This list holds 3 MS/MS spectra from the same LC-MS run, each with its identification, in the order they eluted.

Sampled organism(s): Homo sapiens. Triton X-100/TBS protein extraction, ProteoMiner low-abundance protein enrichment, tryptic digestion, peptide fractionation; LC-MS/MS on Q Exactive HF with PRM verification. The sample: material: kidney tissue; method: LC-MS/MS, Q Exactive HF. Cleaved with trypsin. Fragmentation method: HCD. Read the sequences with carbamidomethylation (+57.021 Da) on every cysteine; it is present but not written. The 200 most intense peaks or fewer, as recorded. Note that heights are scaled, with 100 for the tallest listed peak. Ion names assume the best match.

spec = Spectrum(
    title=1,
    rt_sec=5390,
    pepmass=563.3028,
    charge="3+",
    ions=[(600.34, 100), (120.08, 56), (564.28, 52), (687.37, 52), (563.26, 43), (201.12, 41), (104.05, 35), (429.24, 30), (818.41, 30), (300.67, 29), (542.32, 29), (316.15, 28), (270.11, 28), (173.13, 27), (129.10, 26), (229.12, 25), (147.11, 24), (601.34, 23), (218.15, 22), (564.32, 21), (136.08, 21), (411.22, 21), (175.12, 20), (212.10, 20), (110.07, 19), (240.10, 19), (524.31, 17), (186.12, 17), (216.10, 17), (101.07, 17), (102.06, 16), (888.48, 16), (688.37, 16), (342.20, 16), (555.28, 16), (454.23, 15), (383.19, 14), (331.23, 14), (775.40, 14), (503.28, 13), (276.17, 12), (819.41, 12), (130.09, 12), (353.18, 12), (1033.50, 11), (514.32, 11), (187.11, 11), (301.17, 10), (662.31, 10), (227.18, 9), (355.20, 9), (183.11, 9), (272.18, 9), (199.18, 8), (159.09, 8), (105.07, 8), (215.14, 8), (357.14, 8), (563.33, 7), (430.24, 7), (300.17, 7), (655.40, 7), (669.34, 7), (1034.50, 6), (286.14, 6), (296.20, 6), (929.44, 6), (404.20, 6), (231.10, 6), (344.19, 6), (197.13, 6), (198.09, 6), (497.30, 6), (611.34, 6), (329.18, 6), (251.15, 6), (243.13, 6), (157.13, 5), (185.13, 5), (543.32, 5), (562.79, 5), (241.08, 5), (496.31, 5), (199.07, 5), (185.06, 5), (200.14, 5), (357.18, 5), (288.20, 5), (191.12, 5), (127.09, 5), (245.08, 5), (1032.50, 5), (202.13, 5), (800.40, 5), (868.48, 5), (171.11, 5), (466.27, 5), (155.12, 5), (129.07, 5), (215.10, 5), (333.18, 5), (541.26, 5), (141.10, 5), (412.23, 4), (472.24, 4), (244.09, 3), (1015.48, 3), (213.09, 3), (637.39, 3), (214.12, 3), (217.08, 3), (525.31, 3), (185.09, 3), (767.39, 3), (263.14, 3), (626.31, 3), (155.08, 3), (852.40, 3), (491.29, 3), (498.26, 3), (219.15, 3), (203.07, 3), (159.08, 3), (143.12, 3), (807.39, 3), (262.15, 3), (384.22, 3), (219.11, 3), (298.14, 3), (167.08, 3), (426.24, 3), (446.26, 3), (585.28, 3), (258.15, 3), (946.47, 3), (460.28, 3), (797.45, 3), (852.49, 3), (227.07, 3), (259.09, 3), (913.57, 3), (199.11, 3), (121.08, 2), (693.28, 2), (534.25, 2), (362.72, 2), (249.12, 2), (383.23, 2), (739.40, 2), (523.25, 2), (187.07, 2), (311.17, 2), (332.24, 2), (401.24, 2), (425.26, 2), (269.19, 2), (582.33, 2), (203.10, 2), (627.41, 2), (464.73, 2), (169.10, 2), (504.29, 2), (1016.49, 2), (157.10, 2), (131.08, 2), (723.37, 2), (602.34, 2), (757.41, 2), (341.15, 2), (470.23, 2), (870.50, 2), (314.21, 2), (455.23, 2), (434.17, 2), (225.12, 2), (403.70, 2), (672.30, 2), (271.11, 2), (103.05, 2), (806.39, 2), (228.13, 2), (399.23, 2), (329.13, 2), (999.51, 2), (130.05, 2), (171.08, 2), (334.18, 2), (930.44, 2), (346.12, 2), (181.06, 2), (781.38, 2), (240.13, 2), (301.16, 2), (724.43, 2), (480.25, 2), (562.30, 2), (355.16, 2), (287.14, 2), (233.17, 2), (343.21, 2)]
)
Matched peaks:
m/z 147.11: y1
m/z 218.15: y2
m/z 331.23: y3
m/z 446.26: y4
m/z 503.28: y5
m/z 600.34: y6
m/z 300.67: y6++
m/z 687.37: y7
m/z 344.19: y7++
m/z 818.41: y8
m/z 946.47: y9
m/z 1033.50: y10
m/z 201.12: b2
m/z 314.21: b3
m/z 429.24: b4
m/z 542.32: b5
m/z 655.40: b6
m/z 870.50: b8
m/z 129.10: y1-H2O
m/z 130.09: y1-NH3
m/z 200.14: y2-H2O
m/z 582.33: y6-H2O
m/z 800.40: y8-H2O
m/z 929.44: y9-NH3
m/z 464.73: y9-H2O++
m/z 1015.48: y10-H2O
m/z 183.11: b2-H2O
m/z 296.20: b3-H2O
m/z 411.22: b4-H2O
m/z 524.31: b5-H2O
m/z 637.39: b6-H2O
m/z 724.43: b7-H2O
m/z 852.49: b8-H2O
m/z 173.13: a2
m/z 401.24: a4
m/z 514.32: a5
m/z 627.41: a6
m/z 127.09: int. PG-CO
m/z 155.08: int. PG
m/z 157.10: int. SP-CO
m/z 157.13: int. LA-CO
m/z 167.08: int. SP-H2O
m/z 185.09: int. SP
m/z 185.13: int. LA
m/z 198.09: int. SQ-H2O
m/z 199.18: int. LL-CO
m/z 216.10: int. SQ
m/z 227.18: int. LL
m/z 229.12: int. LD
m/z 270.11: int. PGD
m/z 286.14: int. GDL
m/z 298.14: int. SLD-H2O
m/z 311.17: int. LSQ-H2O
m/z 316.15: int. SLD
m/z 329.18: int. LSQ
m/z 342.20: int. LDL
m/z 357.14: int. SPGD
m/z 357.18: int. GDLA
m/z 383.19: int. PGDL
m/z 434.17: int. SQMS
m/z 454.23: int. PGDLA
m/z 101.07: imm Q
m/z 104.05: imm M
m/z 202.13: b2 M+1
m/z 219.15: y2 M+1
m/z 271.11: int. PGD M+1
m/z 301.17: y6++ M+1
m/z 332.24: y3 M+1
m/z 343.21: int. LDL M+1
m/z 412.23: b4-H2O M+1
m/z 430.24: b4 M+1
m/z 455.23: int. PGDLA M+1
m/z 504.29: y5 M+1
m/z 525.31: b5-H2O M+1
m/z 543.32: b5 M+1
m/z 601.34: y6 M+1
m/z 602.34: y6 M+2
m/z 688.37: y7 M+1
m/z 819.41: y8 M+1
m/z 930.44: y9-NH3 M+1
m/z 1016.49: y10-H2O M+1
m/z 1034.50: y10 M+1
First choice: LSLDLLSQMSPGDLAK
How sure: very high
PTMs: none
Formula: C73H126N18O25S

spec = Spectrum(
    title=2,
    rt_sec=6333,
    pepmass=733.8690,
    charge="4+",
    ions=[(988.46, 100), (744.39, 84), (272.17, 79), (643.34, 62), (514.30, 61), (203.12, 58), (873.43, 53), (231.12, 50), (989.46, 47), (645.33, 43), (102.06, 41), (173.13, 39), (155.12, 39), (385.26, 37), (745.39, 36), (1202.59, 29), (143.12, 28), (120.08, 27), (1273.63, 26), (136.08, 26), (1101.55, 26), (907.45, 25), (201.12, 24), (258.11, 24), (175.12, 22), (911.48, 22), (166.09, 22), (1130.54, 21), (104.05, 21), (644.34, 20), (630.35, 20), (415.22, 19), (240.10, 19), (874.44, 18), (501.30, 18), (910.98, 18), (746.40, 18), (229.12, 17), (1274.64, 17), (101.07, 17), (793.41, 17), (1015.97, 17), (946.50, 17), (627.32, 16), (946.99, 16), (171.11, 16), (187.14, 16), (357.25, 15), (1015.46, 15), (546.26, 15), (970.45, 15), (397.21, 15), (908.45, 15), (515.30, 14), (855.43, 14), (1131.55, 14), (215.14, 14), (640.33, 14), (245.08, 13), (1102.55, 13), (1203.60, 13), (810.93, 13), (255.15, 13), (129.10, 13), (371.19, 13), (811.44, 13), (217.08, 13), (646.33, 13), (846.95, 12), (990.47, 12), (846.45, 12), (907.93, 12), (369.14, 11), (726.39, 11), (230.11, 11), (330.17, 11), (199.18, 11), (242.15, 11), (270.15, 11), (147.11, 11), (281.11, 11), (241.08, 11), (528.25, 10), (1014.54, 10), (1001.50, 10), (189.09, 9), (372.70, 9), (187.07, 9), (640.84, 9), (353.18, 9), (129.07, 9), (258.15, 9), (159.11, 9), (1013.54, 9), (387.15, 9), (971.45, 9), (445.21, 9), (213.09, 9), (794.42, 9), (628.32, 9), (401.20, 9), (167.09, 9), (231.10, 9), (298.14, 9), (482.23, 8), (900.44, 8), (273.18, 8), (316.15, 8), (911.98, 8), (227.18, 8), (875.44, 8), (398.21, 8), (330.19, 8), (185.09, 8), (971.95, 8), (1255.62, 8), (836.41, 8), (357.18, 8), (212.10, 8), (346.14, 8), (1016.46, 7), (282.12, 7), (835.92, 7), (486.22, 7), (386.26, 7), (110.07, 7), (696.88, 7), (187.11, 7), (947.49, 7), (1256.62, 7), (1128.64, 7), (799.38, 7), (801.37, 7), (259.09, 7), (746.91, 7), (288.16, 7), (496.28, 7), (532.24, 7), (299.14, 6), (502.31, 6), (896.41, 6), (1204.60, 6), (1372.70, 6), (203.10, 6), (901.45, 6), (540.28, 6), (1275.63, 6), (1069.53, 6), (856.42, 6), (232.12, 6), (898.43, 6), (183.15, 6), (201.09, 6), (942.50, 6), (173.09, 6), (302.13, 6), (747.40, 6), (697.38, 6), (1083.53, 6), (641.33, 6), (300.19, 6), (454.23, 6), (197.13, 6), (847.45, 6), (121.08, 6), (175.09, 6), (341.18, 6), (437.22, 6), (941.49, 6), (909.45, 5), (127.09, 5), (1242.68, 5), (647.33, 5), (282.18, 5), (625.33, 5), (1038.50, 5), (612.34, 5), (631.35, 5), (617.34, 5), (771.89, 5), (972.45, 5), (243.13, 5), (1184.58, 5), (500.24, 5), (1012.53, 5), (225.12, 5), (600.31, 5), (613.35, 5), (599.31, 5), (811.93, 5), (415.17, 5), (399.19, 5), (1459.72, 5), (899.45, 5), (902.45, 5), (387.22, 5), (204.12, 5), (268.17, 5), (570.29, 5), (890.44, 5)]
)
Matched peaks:
m/z 175.12: y1
m/z 272.17: y2
m/z 385.26: y3
m/z 514.30: y4
m/z 643.34: y5
m/z 372.70: y6++
m/z 437.22: y7++
m/z 988.46: y8
m/z 1101.55: y9
m/z 1202.59: y10
m/z 1273.63: y11
m/z 1372.70: y12
m/z 1459.72: y13
m/z 231.12: b2
m/z 330.19: b3
m/z 445.21: b4
m/z 532.24: b5
m/z 645.33: b6
m/z 744.39: b7
m/z 873.43: b8
m/z 1001.50: b9
m/z 1130.54: b10
m/z 255.15: y2-NH3
m/z 625.33: y5-H2O
m/z 970.45: y8-H2O
m/z 486.22: y8-NH3++
m/z 1083.53: y9-H2O
m/z 1184.58: y10-H2O
m/z 1255.62: y11-H2O
m/z 771.89: y14-H2O++
m/z 835.92: y15-H2O++
m/z 627.32: b6-H2O
m/z 726.39: b7-H2O
m/z 855.43: b8-H2O
m/z 203.12: a2
m/z 617.34: a6
m/z 1102.55: a10
m/z 143.12: int. VA-CO
m/z 159.11: int. SV-CO
m/z 171.11: int. VA
m/z 173.09: int. AT
m/z 173.13: int. SL-CO
m/z 187.11: int. SV
m/z 187.14: int. TL-CO
m/z 189.09: int. TS
m/z 197.13: int. TL-H2O
m/z 201.12: int. SL
m/z 203.10: int. ET-CO
m/z 212.10: int. QT-H2O
m/z 213.09: int. ET-H2O
m/z 215.14: int. TL
m/z 217.08: int. DE-CO
m/z 225.12: int. EI-H2O
m/z 229.12: int. VE
m/z 230.11: int. QT
m/z 231.10: int. ET
m/z 240.10: int. EQ-H2O
m/z 241.08: int. EE-H2O
m/z 242.15: int. IQ
m/z 243.13: int. EI
m/z 245.08: int. DE
m/z 258.11: int. EQ
m/z 258.15: int. SVA
m/z 259.09: int. EE
m/z 270.15: int. TSV-H2O
m/z 282.18: int. SLV-H2O
m/z 288.16: int. TSV
m/z 298.14: int. DSL-H2O
m/z 300.19: int. SLV
m/z 302.13: int. VDS
m/z 316.15: int. DSL
m/z 330.17: int. TLD
m/z 346.14: int. MVD
m/z 353.18: int. QEI-H2O
m/z 357.18: int. VEQ
m/z 369.14: int. EQE-H2O
m/z 371.19: int. QEI
m/z 387.15: int. EQE
m/z 401.20: int. ATLD
m/z 415.22: int. VDSL
m/z 500.24: int. EQEI
m/z 101.07: imm Q
m/z 102.06: imm E
m/z 104.05: imm M
m/z 204.12: a2 M+1
m/z 232.12: b2 M+1
m/z 273.18: y2 M+1
m/z 386.26: y3 M+1
m/z 515.30: y4 M+1
m/z 628.32: b6-H2O M+1
m/z 644.34: y5 M+1
m/z 646.33: b6 M+1
m/z 745.39: b7 M+1
m/z 746.40: b7 M+2
m/z 747.40: b7 M+3
m/z 836.41: y15-H2O++ M+1
m/z 856.42: b8-H2O M+1
m/z 874.44: b8 M+1
m/z 875.44: b8 M+2
m/z 971.45: y8-H2O M+1
m/z 972.45: y8-H2O M+2
m/z 989.46: y8 M+1
m/z 990.47: y8 M+2
m/z 1131.55: b10 M+1
m/z 1203.60: y10 M+1
m/z 1204.60: y10 M+2
m/z 1256.62: y11-H2O M+1
m/z 1274.64: y11 M+1
m/z 1275.63: y11 M+2
First choice: VMVDSLVEQEIQTSVATLDETEELPR as its M+1 isotope
How sure: high
PTMs: none
Formula: C124H207N31O48S

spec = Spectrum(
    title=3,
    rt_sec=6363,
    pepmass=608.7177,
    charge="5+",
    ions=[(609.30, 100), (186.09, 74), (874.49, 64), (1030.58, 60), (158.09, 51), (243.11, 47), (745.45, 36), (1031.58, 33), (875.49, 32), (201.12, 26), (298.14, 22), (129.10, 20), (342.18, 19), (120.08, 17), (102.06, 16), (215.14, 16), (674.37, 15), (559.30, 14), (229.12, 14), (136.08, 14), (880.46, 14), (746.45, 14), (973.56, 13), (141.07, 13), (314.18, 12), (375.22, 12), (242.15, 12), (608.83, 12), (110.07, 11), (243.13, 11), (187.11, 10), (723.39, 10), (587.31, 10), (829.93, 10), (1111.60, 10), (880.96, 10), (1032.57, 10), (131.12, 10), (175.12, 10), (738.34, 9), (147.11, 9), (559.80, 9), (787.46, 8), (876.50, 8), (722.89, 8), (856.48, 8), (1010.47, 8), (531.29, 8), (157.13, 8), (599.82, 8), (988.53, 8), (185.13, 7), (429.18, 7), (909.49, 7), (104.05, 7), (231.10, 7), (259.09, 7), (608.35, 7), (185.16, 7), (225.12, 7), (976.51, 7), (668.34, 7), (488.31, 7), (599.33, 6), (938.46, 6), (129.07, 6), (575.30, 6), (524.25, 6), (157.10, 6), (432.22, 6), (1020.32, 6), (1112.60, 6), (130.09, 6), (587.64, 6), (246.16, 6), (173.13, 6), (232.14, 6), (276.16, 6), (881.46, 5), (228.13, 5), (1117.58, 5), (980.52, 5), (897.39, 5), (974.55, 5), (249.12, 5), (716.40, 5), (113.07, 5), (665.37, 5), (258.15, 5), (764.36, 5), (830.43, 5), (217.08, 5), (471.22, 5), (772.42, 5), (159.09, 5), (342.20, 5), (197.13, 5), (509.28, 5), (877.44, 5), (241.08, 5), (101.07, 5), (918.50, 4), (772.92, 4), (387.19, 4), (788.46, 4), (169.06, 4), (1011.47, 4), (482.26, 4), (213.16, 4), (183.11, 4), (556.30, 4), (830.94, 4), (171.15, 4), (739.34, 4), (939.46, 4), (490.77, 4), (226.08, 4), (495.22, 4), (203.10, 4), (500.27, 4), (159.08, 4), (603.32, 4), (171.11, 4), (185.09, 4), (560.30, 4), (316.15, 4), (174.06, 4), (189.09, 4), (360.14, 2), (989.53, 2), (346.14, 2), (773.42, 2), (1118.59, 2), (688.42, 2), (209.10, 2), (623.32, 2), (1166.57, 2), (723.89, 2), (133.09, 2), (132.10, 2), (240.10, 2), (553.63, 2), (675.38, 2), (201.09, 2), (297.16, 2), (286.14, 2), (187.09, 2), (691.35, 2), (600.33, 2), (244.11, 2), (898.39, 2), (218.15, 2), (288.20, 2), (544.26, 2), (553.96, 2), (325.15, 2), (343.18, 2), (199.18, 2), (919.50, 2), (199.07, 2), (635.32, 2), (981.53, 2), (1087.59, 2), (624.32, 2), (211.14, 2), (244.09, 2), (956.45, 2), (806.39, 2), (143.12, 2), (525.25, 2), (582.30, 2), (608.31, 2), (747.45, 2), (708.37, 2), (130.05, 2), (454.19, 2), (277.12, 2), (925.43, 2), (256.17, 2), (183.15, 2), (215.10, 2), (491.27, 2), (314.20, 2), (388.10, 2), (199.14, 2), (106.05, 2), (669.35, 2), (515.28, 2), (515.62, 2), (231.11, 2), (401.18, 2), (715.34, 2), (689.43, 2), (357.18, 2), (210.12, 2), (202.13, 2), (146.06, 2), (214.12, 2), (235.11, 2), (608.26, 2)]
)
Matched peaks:
m/z 175.12: y1
m/z 232.14: y2
m/z 432.22: y4
m/z 531.29: y5
m/z 668.34: y6
m/z 909.49: y8
m/z 980.52: y9
m/z 490.77: y9++
m/z 1117.58: y10
m/z 559.30: y10++
m/z 665.37: y12++
m/z 722.89: y13++
m/z 482.26: y13+++
m/z 772.42: y14++
m/z 515.28: y14+++
m/z 829.93: y15++
m/z 553.63: y15+++
m/z 880.46: y16++
m/z 587.31: y16+++
m/z 242.15: b2
m/z 708.37: b6
m/z 1166.57: b10
m/z 158.09: y1-NH3
m/z 599.82: y11-H2O++
m/z 225.12: b2-NH3
m/z 691.35: b6-NH3
m/z 298.14: int. TDV-H2O
m/z 316.15: int. TDV
m/z 357.18: int. QVE
m/z 360.14: int. TEE
m/z 101.07: imm Q
m/z 102.06: imm E
m/z 110.07: imm H
m/z 491.27: y9++ M+1
m/z 515.62: y14+++ M+1
m/z 553.96: y15+++ M+1
m/z 559.80: y10++ M+1
m/z 560.30: y10++ M+2
m/z 587.64: y16+++ M+1
m/z 600.33: y11-H2O++ M+1
m/z 669.35: y6 M+1
m/z 723.39: y13++ M+1
m/z 723.89: y13++ M+2
m/z 772.92: y14++ M+1
m/z 773.42: y14++ M+2
m/z 830.43: y15++ M+1
m/z 830.94: y15++ M+2
m/z 880.96: y16++ M+1
m/z 881.46: y16++ M+2
m/z 981.53: y9 M+1
m/z 1118.59: y10 M+1
First choice: LQVEHTVTEEITDVDLVHAQIHVAEGR as its M+1 isotope
How sure: high
PTMs: none
Formula: C131H212N38O45